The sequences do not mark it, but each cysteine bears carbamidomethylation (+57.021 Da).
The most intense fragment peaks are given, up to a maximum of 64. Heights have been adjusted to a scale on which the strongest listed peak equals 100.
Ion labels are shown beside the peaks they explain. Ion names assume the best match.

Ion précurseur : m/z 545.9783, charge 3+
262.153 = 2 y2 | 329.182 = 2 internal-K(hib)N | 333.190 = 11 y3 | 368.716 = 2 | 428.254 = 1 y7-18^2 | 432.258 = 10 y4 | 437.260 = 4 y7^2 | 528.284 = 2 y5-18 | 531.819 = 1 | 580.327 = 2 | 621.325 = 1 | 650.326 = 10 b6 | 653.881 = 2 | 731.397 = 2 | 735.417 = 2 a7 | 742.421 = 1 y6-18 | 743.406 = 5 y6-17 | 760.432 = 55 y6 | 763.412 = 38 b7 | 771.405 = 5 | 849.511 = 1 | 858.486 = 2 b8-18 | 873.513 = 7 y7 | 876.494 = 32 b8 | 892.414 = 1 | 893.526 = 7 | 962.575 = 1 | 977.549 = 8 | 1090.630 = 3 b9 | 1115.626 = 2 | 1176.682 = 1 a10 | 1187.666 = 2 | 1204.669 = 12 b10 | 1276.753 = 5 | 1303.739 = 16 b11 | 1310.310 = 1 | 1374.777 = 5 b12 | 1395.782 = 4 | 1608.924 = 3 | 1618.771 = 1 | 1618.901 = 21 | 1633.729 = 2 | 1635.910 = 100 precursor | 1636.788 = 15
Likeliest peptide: LQHAAELIK(hib)NVASR
Confidence: strong, 90%
Elemental formula: C71H122N22O22
Share of listed intensity explained: 78%
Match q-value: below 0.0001
Taxon: Mus musculus
Measured neutral mass: 1634.913 Da
Residues the ladder does not order: L1-E6, S13-R14

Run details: The sample is from Mus musculus. Sample details: material: kidney. Protease: trypsin. The peptides were measured on timsTOF Pro. Peaks come from MaxQuant's processed lists, in which most multiply charged fragments are given as 1+.